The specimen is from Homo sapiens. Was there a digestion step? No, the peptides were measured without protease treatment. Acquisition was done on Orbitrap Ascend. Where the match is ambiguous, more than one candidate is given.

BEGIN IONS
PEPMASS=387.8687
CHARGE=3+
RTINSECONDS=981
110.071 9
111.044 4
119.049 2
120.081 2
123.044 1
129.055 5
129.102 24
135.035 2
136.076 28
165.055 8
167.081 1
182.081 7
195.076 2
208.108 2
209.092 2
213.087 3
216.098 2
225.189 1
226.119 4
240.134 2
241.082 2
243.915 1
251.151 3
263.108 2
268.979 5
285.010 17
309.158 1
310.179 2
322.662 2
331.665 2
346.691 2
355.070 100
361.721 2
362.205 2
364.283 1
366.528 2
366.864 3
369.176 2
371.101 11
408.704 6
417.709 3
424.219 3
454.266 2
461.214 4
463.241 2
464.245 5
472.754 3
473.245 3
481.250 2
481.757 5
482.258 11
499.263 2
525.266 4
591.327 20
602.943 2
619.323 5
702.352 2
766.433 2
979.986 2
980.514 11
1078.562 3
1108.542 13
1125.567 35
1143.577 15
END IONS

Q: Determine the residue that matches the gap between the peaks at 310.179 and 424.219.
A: A difference of 114.040 is observed; it matches asparagine (N), residue mass 114.043.

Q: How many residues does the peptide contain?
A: A total of 9 residues.

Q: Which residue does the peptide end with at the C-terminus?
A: Tyrosine, i.e. Y.

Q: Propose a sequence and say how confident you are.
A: {"EEKLHTNKY": "very strong"}

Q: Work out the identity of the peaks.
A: 136.076 = imm Y | 980.514 = b8 | 482.258 = b4-H2O | 110.071 = imm H | 182.081 = y1 | 619.323 = b5-H2O | 481.757 = b8-H2O(2+) | 525.266 = y4 | 417.709 = b7-H2O(2+) | 424.219 = y3 | 241.082 = b2-H2O | 369.176 = b3-H2O | 310.179 = y2 | 331.665 = y5(2+) | 481.250 = internal-HTNK | 322.662 = y5-H2O(2+)